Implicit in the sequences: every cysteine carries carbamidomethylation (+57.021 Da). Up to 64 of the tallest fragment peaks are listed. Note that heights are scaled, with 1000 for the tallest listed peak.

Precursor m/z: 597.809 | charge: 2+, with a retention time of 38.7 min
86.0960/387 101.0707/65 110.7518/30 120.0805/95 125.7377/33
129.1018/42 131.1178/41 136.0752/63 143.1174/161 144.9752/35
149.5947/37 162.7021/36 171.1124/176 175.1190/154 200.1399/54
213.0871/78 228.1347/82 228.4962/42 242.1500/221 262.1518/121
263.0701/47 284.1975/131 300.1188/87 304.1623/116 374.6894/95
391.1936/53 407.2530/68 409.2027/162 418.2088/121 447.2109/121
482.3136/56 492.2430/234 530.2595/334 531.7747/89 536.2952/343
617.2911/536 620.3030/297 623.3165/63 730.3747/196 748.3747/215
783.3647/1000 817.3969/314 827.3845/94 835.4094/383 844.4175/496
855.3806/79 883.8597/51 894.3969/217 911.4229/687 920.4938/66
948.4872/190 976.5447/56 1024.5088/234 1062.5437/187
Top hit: GLLQYQTESR
Estimated confidence: 0.99
Chemical formula: C51H83N15O18
Monoisotopic mass: 1193.6041 Da
Share of listed intensity explained: 46%
Backbone bonds with an ion: 8 of 9
Organism: Toxoplasma gondii
Order not shown by the fragments: G1-L2
Fragment ions: 175.1190 is y1 +R; 262.1518 is y2 +S; 391.1936 is y3 +E; 492.2430 is y4 +T; 620.3030 is y5 +Q; 783.3647 is y6 +Y; 911.4229 is y7 +Q; 1024.5088 is y8 +L; 171.1124 is b2 +GL; 284.1975 is b3 +L; 894.3969 is y7-NH3; 447.2109 is y7-H2O++; 143.1174 is a2; 242.1500 is int LQ; 86.0960 is immonium L/I; 101.0707 is immonium Q; 136.0752 is immonium Y
Likely co-fragmented peptide: RHLEPDSINISPEER, 3+, precursor 597.97. Ions: 304.1623 is y2; 407.2530 is b3; 530.2595 is y4; 536.2952 is b4; 617.2911 is y5; 730.3747 is y6; 748.3747 is b6; 835.4094 is b7; 844.4175 is y7; 948.4872 is b8

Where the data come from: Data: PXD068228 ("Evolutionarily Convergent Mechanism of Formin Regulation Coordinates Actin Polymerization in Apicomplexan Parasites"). Source species: Toxoplasma gondii ME49. Sample conditions: strain: ME49; extract: in-gel tryptic digest. The digesting enzyme was trypsin. The instrument used was Orbitrap Eclipse.